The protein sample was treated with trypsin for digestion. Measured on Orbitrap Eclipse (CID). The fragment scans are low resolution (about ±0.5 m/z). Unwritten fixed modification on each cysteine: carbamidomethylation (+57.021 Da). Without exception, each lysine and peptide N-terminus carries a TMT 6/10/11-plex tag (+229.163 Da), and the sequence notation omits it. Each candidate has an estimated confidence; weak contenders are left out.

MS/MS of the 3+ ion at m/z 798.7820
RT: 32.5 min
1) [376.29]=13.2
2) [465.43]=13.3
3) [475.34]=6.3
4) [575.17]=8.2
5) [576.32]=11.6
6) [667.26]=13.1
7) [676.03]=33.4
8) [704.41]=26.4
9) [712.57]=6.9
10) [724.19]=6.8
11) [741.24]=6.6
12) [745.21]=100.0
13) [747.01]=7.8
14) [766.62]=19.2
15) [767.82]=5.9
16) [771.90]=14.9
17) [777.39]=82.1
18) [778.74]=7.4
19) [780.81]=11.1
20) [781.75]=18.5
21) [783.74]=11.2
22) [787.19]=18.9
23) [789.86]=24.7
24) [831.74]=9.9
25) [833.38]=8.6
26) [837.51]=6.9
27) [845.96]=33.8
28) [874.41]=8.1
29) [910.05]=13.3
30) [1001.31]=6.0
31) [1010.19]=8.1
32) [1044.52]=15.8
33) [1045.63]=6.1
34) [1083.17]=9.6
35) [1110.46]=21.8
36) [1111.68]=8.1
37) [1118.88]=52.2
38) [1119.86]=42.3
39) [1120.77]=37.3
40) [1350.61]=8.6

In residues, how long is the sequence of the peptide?
A total of 16 residues.

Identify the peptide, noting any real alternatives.
RKGEGYSNPNEGATVK
Confidence in the match: near certain, 99%

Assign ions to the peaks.
845.96 → b_11++
676.03 → b_8++
704.41 → y_5
781.75 → b_10++
1044.52 → y_8
910.05 → b_13++
465.43 → b_4++
376.29 → y_1
576.32 → y_3
833.38 → y_6
1350.61 → b_8
575.17 → b_6++
874.41 → b_12++
1010.19 → b_15++
475.34 → y_2
1045.63 → y_8 M+1

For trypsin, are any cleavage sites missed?
The missed-cleavage count is 2, with no cut after R1 and K2.

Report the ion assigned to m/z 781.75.
The signal at m/z 781.75 corresponds to b_10++, namely the first 10 residues (RKGEGYSNPN), charge 2+.

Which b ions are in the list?
b4, b6, b8, b10, b11, b12, b13 and b15.